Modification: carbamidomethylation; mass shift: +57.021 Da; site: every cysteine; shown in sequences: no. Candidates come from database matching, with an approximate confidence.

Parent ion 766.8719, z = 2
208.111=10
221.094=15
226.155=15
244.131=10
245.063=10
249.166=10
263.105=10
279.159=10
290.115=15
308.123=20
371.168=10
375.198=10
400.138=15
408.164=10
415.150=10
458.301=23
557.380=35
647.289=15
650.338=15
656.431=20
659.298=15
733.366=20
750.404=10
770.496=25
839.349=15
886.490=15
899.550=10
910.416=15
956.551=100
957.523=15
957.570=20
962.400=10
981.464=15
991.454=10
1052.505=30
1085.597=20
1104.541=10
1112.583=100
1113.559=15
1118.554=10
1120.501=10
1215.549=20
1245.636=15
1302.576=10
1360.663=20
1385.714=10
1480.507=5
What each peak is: 458.301 y4; 557.380 y5 +V; 770.496 y7 +NV; 956.551 y9 +GE; 1085.597 y10 +E; 1245.636 y11 +C; 1360.663 y12 +D
Peptide call: ATDCEGENVVGLLR (confidence 0.99)
Mods: only the fixed ones | Calculated monoisotopic mass: 1531.7301 Da | Precursor error: -0.5 ppm | Share of listed intensity explained: 28% | Cleavages seen: 7 of 13 | Precursor neutral mass: 1531.729 Da | Order not fixed by the main ion series: A1-T2, G6-E7, N8-V9, G11-R14

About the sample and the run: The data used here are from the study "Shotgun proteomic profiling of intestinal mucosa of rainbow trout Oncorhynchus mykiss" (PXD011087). organism=Oncorhynchus mykiss. Experimental condition: material: posterior intestinal mucosa; treatment: Yersinia ruckeri biotype 1 (CSF007-82) bath exposure; time: 3 days post exposure; extract: FASP tryptic digest. The sample was digested using trypsin. MS instrument: TripleTOF 5600.